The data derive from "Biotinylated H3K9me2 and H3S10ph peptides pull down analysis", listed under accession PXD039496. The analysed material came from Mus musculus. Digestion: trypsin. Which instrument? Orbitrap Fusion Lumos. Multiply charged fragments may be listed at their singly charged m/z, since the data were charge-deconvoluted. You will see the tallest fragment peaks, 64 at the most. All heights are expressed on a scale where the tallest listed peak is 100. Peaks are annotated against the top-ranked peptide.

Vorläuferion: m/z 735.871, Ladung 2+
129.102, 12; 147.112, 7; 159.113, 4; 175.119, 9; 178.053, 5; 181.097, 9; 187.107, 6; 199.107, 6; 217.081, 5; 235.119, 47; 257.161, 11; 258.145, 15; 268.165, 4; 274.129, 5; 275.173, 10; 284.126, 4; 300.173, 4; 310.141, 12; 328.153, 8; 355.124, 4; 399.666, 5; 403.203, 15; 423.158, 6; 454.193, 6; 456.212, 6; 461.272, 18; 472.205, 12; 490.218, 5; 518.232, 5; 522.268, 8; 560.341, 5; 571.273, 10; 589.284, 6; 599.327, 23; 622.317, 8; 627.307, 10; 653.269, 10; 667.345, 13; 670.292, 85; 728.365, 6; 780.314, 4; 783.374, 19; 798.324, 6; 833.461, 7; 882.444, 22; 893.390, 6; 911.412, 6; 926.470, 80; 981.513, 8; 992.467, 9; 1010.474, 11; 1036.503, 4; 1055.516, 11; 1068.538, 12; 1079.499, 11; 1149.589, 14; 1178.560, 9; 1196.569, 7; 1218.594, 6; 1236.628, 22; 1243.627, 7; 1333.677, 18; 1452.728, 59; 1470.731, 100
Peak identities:
mz,ion
147.112,y1 +K
275.173,y2 +Q
461.272,y4 +SV
560.341,y5 +V
833.461,y7 +C(+57.02)L
1149.589,y10 +STQ
1236.628,y11 +S
1333.677,y12 +P
667.345,y12^2
235.119,b2 +HP
798.324,b7
399.666,b7^2
911.412,b8 +L
456.212,b8^2
1010.474,b9 +V
1196.569,b11 +SV
129.102,y1-18
257.161,y2-18
258.145,y2-17
780.314,b7-18
893.390,b8-18
992.467,b9-18
1079.499,b10-18
1178.560,b11-18
1470.731,p
Putative IDs: {"HPSSTQC(+57.02)LVSVQK": "very high, 99%"}
Matched intensity: 42%
Bond coverage: 9 of 12
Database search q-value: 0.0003
From protein: Nuclear mitotic apparatus protein 1 (Numa1, E9Q7G0)
Residues: 74-86
Protein's organism: Mus musculus
Observed mass: 1469.727 Da
Order not shown by the fragments: S4-Q6, S10-V11